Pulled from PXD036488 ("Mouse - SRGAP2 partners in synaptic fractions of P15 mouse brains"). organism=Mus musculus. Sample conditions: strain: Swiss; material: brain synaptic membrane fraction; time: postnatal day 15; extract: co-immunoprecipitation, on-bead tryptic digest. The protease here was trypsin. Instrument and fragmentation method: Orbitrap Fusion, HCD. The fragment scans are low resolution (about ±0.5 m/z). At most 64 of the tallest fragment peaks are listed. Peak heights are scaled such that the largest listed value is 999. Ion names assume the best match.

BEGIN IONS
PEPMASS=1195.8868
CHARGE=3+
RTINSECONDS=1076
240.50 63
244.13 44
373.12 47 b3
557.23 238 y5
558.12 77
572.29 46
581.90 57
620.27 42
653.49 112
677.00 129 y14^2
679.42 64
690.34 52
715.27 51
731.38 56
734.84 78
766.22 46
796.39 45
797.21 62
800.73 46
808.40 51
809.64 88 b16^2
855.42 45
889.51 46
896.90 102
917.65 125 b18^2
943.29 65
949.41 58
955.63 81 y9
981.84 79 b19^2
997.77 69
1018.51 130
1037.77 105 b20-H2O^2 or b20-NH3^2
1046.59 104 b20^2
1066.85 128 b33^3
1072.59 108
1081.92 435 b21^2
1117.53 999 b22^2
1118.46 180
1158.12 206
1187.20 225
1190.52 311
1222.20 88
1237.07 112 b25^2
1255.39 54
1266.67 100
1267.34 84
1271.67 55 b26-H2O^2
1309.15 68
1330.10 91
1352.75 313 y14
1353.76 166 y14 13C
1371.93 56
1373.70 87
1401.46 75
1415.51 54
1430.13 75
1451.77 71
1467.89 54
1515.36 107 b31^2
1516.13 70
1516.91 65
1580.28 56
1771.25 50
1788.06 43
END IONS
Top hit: TDRGKGHSGSSEESSDSEEEAAPAASAAQAKPALEK, probable, 90%
Precursor error: -2.1 ppm; Explained intensity: 47%; Bond coverage: 11 of 35; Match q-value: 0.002; Source protein: Treacle protein (Tcof1, O08784); Observed mass: 3584.639 Da; Order not shown by the fragments: T1-R3, G4-D16, S17-E18, P23-A25, S26-A27, A28-K31, P32-A33, L34-K36